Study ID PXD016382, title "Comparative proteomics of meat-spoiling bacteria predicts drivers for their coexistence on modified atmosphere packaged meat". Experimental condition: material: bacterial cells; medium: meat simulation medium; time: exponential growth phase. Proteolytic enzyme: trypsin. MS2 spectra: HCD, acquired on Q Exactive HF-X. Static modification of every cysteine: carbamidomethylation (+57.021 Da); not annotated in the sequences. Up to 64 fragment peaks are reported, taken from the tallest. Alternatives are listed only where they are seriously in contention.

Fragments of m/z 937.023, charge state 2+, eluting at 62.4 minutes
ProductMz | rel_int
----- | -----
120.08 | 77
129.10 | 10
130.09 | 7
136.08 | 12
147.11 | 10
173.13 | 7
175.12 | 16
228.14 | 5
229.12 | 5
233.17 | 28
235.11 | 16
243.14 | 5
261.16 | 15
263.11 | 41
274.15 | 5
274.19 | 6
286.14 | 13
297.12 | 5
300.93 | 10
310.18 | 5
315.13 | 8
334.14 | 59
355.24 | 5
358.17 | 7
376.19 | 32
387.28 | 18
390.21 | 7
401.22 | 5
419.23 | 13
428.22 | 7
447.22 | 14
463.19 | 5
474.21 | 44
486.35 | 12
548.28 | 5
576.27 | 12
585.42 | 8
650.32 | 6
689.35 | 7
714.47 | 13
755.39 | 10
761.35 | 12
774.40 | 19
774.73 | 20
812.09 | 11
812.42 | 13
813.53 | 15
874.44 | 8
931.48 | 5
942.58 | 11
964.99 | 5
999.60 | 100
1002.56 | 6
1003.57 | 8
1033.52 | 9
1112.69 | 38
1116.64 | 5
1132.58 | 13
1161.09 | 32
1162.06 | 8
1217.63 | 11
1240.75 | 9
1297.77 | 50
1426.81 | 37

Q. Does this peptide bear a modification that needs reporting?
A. No modifications to list.

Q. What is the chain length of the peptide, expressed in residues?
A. Its length is 17 residues.

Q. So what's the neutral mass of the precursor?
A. Computed: 1872.031 Da. Method: (m/z − 1.00728) × 2.

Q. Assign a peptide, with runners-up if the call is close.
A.
* ADFIEGQIGEVEVVLVR, probability 99%

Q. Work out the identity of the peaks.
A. imm F (120.08); y1 (175.12); internal-EV (229.12); internal-FI-CO (233.17); internal-DF-CO (235.11); internal-IE (243.14); internal-FI (261.16); internal-DF (263.11); y2 (274.19); internal-GEV (286.14); internal-EGQ-H2O (297.12); internal-EGQ (315.13); b3 (334.14); internal-DFI (376.19); y3 (387.28); internal-FIE (390.21); a4 (419.23); internal-IEGQ (428.22); b4 (447.22); y4 (486.35); a5 (548.28); b5 (576.27); y5 (585.42); y6 (714.47); b7 (761.35); y7 (813.53); b8 (874.44); y8 (942.58); y9 (999.60); y10 (1112.69); y11 (1240.75); y12 (1297.77); y13 (1426.81)

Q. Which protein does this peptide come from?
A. 5'-methylthioadenosine/S-adenosylhomocysteine nucleosidase (mtnN, A0AAW9JX30, Carnobacterium maltaromaticum), residues 31 to 47.

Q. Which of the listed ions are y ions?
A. y1, y2, y3, y4, y5, y6, y7, y8, y9, y10, y11, y12 and y13.

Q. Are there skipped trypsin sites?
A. No.

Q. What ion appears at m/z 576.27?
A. The identity of the m/z 576.27 peak is b5: the first 5 residues (ADFIE), charge 1+.